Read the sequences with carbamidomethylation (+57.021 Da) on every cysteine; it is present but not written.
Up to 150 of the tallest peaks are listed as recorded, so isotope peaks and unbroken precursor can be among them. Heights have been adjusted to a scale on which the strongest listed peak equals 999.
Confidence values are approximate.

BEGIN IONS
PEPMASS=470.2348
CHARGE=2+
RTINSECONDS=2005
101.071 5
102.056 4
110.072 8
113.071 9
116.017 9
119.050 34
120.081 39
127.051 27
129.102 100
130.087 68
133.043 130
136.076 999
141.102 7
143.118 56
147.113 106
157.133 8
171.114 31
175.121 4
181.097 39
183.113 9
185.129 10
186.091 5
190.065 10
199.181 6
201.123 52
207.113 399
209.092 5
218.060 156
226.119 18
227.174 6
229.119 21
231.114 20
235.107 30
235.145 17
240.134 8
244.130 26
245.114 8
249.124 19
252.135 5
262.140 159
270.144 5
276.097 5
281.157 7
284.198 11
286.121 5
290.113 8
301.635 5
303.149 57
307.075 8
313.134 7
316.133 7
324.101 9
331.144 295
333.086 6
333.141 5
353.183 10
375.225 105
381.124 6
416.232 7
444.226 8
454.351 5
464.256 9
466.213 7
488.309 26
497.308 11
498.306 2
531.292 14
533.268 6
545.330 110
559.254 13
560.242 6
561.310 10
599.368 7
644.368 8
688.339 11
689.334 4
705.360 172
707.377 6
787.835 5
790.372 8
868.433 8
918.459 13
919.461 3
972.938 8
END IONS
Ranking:
* AYCGLLDK (99%)
Mods: only the fixed ones | Chemical formula: C41H66N10O13S | Precursor error: +2.0 ppm | Share of listed intensity explained: 84% | Bond coverage: 6 of 7 | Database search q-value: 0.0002 | Order not shown by the fragments: A1-Y2
Assignments:
147.113	y1 +K
262.140	y2 +D
375.225	y3 +L
488.309	y4 +L
545.330	y5 +G
705.360	y6 +C
353.183	y6++
235.107	b2 +AY
129.102	y1-H2O
130.087	y1-NH3
244.130	y2-H2O
245.114	y2-NH3
688.339	y6-NH3
207.113	a2
143.118	int(GL-CO)
171.114	int(GL)
190.065	int(CG-CO)
199.181	int(LL-CO)
201.123	int(LD-CO)
218.060	int(CG)
227.174	int(LL)
229.119	int(LD)
284.198	int(GLL)
324.101	int(YC)
331.144	int(CGL)
381.124	int(YCG)
444.226	int(CGLL)
133.043	imm. C(cam)
136.076	imm. Y

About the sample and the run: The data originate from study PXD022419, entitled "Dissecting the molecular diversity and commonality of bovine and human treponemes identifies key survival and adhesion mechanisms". The sample: organism: Treponema pedis; material: cell pellet. Digest: trypsin. The spectra were recorded on Q Exactive.